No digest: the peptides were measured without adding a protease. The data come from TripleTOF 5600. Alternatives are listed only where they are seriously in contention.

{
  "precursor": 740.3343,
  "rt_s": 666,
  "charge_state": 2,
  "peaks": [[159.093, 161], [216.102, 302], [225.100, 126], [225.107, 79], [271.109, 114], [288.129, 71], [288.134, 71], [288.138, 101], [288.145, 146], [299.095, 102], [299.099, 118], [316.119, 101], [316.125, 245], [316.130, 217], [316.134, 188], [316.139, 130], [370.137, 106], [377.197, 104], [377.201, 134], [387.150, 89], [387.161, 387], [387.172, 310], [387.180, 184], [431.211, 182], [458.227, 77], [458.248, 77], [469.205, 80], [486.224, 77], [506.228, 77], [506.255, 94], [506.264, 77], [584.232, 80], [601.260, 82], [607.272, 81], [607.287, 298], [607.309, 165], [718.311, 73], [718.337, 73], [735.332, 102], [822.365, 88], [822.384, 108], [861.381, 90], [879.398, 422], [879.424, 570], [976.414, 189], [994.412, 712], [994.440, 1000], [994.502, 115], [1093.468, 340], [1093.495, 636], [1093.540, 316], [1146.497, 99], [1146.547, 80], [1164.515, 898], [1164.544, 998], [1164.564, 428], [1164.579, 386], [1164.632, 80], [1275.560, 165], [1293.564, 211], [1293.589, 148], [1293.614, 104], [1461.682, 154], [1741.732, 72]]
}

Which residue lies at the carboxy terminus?
Lysine, i.e. K.

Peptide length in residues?
Peptide length = 13 residues.

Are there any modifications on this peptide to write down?
Negative.

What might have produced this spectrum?
WEAVDGSQTETEK (high)

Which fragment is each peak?
W immonium at 159.09 | a2 at 288.13 | b2 at 316.13 | y3 at 377.20 | b3 at 387.16 | y8-H2O++ at 431.21 | b4 at 486.22 | y4 at 506.26 | b5 at 601.26 | y5 at 607.29 | y6-NH3 at 718.34 | y6 at 735.33 | y7 at 822.38 | y8-H2O at 861.38 | y8 at 879.40 | y9-H2O at 976.41 | y9 at 994.44 | y10 at 1093.50 | y11-H2O at 1146.55 | y11 at 1164.54 | y12-H2O at 1275.56 | y12 at 1293.59

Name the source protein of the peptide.
Cation-independent mannose-6-phosphate receptor (IGF2R, P11717), residues 499 to 511.

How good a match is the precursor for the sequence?
That is an error of +1.0 ppm, since the calculated m/z is 740.3335.

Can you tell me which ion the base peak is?
m/z 994.440 is labelled y9, which refers to the last 9 residues (DGSQTETEK), charge 1+.